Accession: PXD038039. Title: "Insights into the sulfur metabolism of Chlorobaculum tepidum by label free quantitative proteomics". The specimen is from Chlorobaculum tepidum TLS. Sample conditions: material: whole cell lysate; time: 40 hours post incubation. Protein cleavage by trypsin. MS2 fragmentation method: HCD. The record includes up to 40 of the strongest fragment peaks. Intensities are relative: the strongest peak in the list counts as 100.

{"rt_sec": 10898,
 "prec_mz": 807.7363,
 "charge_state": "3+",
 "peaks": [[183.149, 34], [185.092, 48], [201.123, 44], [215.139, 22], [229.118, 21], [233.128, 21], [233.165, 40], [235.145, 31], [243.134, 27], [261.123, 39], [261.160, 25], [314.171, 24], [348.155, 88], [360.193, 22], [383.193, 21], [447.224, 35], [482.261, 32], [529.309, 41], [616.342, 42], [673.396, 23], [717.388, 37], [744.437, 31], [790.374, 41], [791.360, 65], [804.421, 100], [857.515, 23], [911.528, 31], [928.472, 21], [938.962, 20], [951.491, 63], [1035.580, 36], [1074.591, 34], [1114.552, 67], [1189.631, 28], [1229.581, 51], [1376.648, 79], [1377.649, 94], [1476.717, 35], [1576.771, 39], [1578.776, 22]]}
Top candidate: SPYVVDLATVFDYFSTSPERK (confidence 99%)
Modified residues: none
Chemical formula: C112H165N25O35
Monoisotopic mass: 2420.1900 Da
Mass error: -1.2 ppm
Explained intensity: 61%
Bonds covered: 12 of 20
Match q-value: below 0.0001
Taxon: Chlorobaculum tepidum
Residues whose order the peaks leave open: S1-P2, V5-A8, T9-V10, P18-K21
Matched peaks: 529.31 = y4; 616.34 = y5; 717.39 = y6; 804.42 = y7; 951.49 = y8; 1114.55 = y9; 1229.58 = y10; 1376.65 = y11; 1576.77 = y13; 185.09 = b2; 348.16 = b3; 447.22 = b4; 928.47 = b9-H2O; 201.12 = int. TV; 229.12 = int. DL; 233.13 = int. PY-CO; 261.12 = int. PY; 314.17 = int. VVD; 360.19 = int. PYV; 1377.65 = y11 iso1